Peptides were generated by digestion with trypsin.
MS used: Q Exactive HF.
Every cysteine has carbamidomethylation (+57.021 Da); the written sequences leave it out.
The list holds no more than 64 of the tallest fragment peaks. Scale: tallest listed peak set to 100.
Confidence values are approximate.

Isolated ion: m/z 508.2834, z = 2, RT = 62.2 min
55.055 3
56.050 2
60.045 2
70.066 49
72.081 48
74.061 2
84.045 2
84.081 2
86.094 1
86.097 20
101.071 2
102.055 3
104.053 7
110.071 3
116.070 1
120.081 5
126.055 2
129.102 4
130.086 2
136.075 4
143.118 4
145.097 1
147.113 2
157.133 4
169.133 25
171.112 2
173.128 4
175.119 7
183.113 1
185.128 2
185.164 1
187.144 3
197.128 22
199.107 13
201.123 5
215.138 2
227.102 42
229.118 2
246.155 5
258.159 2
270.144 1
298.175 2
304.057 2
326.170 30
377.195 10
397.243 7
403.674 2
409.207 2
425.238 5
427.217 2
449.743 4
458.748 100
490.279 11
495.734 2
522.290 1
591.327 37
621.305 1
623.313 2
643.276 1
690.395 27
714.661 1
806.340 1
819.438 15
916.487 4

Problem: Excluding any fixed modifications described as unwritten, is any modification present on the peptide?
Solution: None.

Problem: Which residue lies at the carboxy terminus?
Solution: R (arginine).

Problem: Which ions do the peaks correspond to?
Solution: 458.748 [y8++]; 70.066 [immonium P]; 72.081 [immonium V]; 227.102 [int PE]; 591.327 [y5+]; 326.170 [b3+]; 690.395 [y6+]; 169.133 [a2+]; 197.128 [b2+]; 86.097 [immonium L/I]; 819.438 [y7+]; 199.107 [int PE-CO]; 490.279 [y4+]; 377.195 [y3+]; 104.053 [immonium M]; 175.119 [y1+]; 397.243 [a4+]; 425.238 [b4+]; 246.155 [y2+]; 201.123 [int VT]; 449.743 [y8-H2O++]; 173.128 [int VT-CO]; 916.487 [y8+]; 102.055 [immonium E]; 187.144 [int TI-CO]; 84.045 [immonium E-H2O]; 74.061 [immonium T]; 298.175 [a3+]; 215.138 [int TI]; 427.217 [int PEVT]; 229.118 [int EV]; 183.113 [int VT-H2O]

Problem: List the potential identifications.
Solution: VPEVTIMAR (99%)

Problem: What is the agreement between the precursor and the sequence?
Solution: A theoretical m/z of 508.2839 puts the error at -0.9 ppm.

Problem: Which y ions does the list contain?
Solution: y1, y2, y3, y4, y5, y6, y7 and y8.